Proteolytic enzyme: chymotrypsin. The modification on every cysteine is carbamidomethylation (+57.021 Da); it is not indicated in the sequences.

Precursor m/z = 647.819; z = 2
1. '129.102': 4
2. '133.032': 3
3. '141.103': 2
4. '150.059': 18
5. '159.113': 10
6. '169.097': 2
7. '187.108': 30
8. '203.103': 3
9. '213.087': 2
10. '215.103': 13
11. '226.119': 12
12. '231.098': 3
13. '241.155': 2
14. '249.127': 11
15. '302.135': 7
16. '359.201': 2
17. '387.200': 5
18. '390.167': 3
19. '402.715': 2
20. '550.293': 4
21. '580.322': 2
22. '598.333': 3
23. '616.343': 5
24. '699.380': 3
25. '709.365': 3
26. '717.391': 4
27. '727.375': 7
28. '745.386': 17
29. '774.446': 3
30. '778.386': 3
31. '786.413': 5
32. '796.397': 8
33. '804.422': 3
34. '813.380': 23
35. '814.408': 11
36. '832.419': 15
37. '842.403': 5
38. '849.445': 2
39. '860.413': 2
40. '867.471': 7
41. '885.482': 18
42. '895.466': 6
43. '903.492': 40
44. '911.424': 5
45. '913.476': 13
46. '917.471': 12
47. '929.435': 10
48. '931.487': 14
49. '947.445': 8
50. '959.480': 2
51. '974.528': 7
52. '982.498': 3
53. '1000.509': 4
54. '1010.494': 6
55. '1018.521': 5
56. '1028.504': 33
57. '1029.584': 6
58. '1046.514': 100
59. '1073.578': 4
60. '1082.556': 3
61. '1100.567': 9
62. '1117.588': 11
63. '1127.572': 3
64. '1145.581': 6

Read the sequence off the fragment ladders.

Neutral precursor mass: 1293.623 Da, from m/z 647.819 at charge 2+.

b ladder, starting at 1.007 for a proton, read from the N-terminus:
b2 231.098: +230.091 = a gap, perhaps E + T, or M + V
b3 387.200: +156.102 = R
b5 616.343: +229.143 = a gap, perhaps K + T
b6 745.386: +129.043 = E
b7 832.419: +87.033 = S
b8 931.487: +99.068 = V
b9 1046.514: +115.027 = D
b10 1145.581: +99.067 = V
Last b ion to whole peptide (MH+, less water): 131.04 = M

Combined: [gap 230.091]R[gap 229.143]ESVDVM. These steps give only the mass of each gap.

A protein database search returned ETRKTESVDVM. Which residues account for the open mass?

Gap 230.091 -> ET (230.090)
Gap 229.143 -> KT (229.143)
Total: 1293.623 Da calculated, 1293.623 Da from the precursor.

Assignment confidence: 0.99
Marked peaks:
150.06  y1+
159.11  int. SV-CO
169.10  int. SV-H2O
187.11  int. SV
203.10  a2+
213.09  b2-H2O+
215.10  int. VD
231.10  b2+
249.13  y2+
302.14  int. SVD
359.20  a3+
387.20  b3+
598.33  b5-H2O+
616.34  b5+
717.39  a6+
727.38  b6-H2O+
745.39  b6+
804.42  a7+
814.41  b7-H2O+
832.42  b7+
903.49  a8+
913.48  b8-H2O+
931.49  b8+
1018.52  a9+
1028.50  b9-H2O+
1046.51  b9+
1117.59  a10+
1127.57  b10-H2O+
1145.58  b10+